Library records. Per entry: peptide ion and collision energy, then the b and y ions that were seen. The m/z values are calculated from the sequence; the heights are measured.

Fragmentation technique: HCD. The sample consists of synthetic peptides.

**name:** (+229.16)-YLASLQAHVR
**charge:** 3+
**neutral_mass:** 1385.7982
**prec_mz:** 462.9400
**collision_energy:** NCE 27
# m/e|Rel. Int.|label
175.119|21|y1
206.127|13|y3 2+
241.645|12|y4 2+
274.187|13|y2
305.675|13|y5 2+
362.217|12|y6 2+
393.234|10|b1
405.733|8|y7 2+
411.246|35|y3
482.283|87|y4
506.318|30|b2
557.316|8|b8 2+
577.355|44|b3
606.851|4|b9 2+
610.342|75|y5
664.387|100|b4
723.426|10|y6
777.471|27|b5
810.458|7|y7
905.529|5|b6
976.567|5|b7

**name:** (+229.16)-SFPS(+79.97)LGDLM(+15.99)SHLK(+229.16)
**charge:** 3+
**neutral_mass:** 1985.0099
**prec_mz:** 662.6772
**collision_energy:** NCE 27
# m/e|Rel. Int.|label
313.713|28|y3 2+
317.202|10|b1
357.229|33|y4 2+
376.276|69|y1
430.747|32|y5 2+
464.271|31|b2
487.289|100|y6 2+
489.360|56|y2
626.419|18|y3
713.451|31|y4
749.336|10|b11 2+
761.881|12|y11 2+
805.878|14|b12 2+
1013.454|16|b7

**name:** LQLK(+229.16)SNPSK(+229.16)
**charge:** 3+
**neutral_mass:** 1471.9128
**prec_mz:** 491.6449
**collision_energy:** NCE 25
# m/e|Rel. Int.|label
242.150|17|b2
280.684|32|y3 2+
337.705|1|y4 2+
355.234|3|b3
356.750|12|b4 2+
376.276|9|y1
400.266|3|b5 2+
457.287|14|b6 2+
463.308|9|y2
559.850|12|y6 2+
560.361|100|y3
616.392|24|y7 2+
674.403|6|y4
712.492|2|b4
761.435|8|y5
799.524|2|b5
913.567|9|b6

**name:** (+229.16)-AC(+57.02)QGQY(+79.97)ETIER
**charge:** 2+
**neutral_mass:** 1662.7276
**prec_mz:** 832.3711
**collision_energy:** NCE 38
# m/e|Rel. Int.|label
175.119|100|y1
301.207|46|b1
304.162|25|y2
324.172|2|y5 2+
417.246|13|y3
461.238|31|b2
509.716|6|y7 2+
518.293|28|y4
589.297|28|b3
646.318|15|b4
647.336|9|y5
774.377|42|b5
890.366|4|y6
1017.406|8|b6
1018.424|4|y7
1075.446|16|y8
1146.449|11|b7
1203.504|4|y9
1247.496|7|b8
1360.581|3|b9
1489.623|11|b10

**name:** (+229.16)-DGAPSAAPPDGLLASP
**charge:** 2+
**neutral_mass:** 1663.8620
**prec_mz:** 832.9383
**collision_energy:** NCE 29
# m/e|Rel. Int.|label
116.071|6|y1
203.103|8|y2
345.197|4|b1
473.256|6|b3
657.341|2|b5
728.378|13|b6
769.409|2|y8
799.415|100|b7
866.462|10|y9
1108.547|2|b10
1165.569|5|b11
1278.653|8|b12
1391.737|4|b13
1462.774|2|b14

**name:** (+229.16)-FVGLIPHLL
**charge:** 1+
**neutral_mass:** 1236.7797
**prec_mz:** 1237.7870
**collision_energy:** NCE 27
# m/e|Rel. Int.|label
377.239|1|b1
382.245|1|y3
476.307|3|b2
479.298|11|y4
533.328|4|b3
592.382|2|y5
646.413|26|b4
759.497|100|b5
762.487|3|y7
856.549|2|b6
861.556|2|y8
993.608|9|b7
1106.692|9|b8

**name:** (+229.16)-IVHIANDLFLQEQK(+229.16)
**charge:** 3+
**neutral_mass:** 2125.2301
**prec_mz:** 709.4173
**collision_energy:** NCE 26
# m/e|Rel. Int.|label
252.671|2|y2 2+
290.194|5|b3 2+
346.736|5|b4 2+
376.276|25|y1
381.221|7|y4 2+
382.255|7|b5 2+
437.763|8|y5 2+
439.276|8|b6 2+
442.323|2|b2
496.790|84|b7 2+
504.334|40|y2
511.298|5|y6 2+
553.332|93|b8 2+
567.840|1|y7 2+
579.382|10|b3
626.866|100|b9 2+
633.377|56|y3
683.408|42|b10 2+
747.438|30|b11 2+
761.435|58|y4
763.503|5|b5
811.959|21|b12 2+
874.520|36|y5
875.988|6|b13 2+
877.546|2|b6
992.573|5|b7
1021.588|20|y6
1105.657|8|b8
1134.672|3|y7
1249.699|1|y8
1252.725|8|b9
1363.742|2|y9
1365.809|6|b10
1434.779|1|y10

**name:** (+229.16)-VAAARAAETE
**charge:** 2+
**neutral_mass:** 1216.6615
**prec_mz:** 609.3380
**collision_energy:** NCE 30
# m/e|Rel. Int.|label
148.060|10|y1
249.108|39|y2
329.239|67|b1
349.729|34|b5 2+
378.151|5|y3
385.248|12|b6 2+
400.276|19|b2
420.766|12|b7 2+
485.288|100|b8 2+
535.811|56|b9 2+
542.350|7|b4
747.363|5|y7
818.400|13|y8
889.437|64|y9
969.568|5|b8

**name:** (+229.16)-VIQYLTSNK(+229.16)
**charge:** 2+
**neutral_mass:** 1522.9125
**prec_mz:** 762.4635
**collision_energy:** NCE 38
# m/e|Rel. Int.|label
329.239|100|b1
376.276|27|y1
442.323|48|b2
490.319|16|y2
570.381|49|b3
577.351|28|y3
678.398|33|y4
733.445|25|b4
791.482|20|y5
846.529|15|b5
947.576|7|b6
954.546|19|y6
1034.608|3|b7
1082.604|12|y7
1148.651|3|b8
1195.688|15|y8

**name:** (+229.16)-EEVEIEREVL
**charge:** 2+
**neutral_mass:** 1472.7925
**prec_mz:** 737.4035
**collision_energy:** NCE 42
# m/e|Rel. Int.|label
132.102|7|y1
231.170|9|y2
359.213|33|b1
360.213|4|y3
488.255|54|b2
516.314|25|y4
557.801|20|b7 2+
558.301|7|y9 2+
587.324|38|b3
622.322|8|b8 2+
645.357|12|y5
671.856|4|b9 2+
716.366|100|b4
758.441|15|y6
829.450|29|b5
887.483|6|y7
958.493|18|b6
986.552|11|y8
1115.594|11|y9

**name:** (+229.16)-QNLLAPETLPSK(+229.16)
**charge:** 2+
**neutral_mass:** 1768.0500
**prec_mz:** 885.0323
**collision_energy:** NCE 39
# m/e|Rel. Int.|label
358.229|28|b1
376.276|21|y1
463.308|6|y2
472.272|53|b2
560.361|100|y3
585.356|62|b3
673.445|11|y4
698.440|59|b4
769.477|43|b5
774.492|9|y5
903.535|2|y6
995.572|4|b7
1000.588|28|y7
1071.625|8|y8
1096.620|4|b8
1184.709|2|y9
1209.704|2|b9
1297.793|1|y10